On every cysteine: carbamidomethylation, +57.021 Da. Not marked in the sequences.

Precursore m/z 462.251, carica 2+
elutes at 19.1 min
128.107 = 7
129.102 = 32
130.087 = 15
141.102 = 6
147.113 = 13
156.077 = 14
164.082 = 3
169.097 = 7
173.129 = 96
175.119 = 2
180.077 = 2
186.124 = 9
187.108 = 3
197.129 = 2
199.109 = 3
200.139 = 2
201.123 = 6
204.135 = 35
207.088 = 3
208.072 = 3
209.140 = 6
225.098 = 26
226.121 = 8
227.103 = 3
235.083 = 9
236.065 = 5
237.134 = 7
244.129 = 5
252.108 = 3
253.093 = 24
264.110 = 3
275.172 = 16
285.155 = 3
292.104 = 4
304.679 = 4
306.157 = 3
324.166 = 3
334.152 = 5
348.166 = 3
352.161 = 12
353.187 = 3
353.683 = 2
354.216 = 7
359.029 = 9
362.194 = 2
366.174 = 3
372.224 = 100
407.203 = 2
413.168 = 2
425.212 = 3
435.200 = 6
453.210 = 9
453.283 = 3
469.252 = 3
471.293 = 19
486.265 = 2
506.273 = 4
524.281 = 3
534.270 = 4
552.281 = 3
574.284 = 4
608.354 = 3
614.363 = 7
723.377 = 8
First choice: SLN(+0.98)HVPAGK
Reliability: 99%
Modified residues: deamidation on N3; Bond coverage: 7 of 8; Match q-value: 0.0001; Protein's organism: Proteus mirabilis; Measured neutral mass: 922.487 Da
Labelled peaks:
  147.113 y1
  204.135 y2
  275.172 y3
  372.224 y4
  471.293 y5
  608.354 y6
  304.679 y6 2+
  723.377 y7
  362.194 y7 2+
  201.123 b2
  453.210 b4
  552.281 b5
  129.102 y1-H2O
  130.087 y1-NH3
  186.124 y2-H2O
  187.108 y2-NH3
  354.216 y4-H2O
  353.683 y7-NH3 2+
  435.200 b4-H2O
  534.270 b5-H2O
  173.129 a2
  425.212 a4
  524.281 a5
  141.102 int. PA-CO
  169.097 int. PA
  197.129 int. VP
  209.140 int. HV-CO
  225.098 int. N(+0.98)H-CO
  226.121 int. PAG
  237.134 int. HV
  253.093 int. N(+0.98)H
  352.161 int. N(+0.98)HV

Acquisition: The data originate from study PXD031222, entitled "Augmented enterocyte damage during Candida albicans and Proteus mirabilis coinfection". Organisms in this study: Candida albicans and Proteus mirabilis HI4320. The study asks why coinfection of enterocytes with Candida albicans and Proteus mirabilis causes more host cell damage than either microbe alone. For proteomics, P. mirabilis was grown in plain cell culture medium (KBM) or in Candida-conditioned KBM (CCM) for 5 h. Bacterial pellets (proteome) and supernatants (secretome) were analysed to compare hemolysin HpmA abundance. Experimental condition: strain: HI4320; medium: KBM cell culture medium; treatment: none (unconditioned medium); time: 5 h. For digestion, trypsin was used. Data were collected on Q Exactive HF.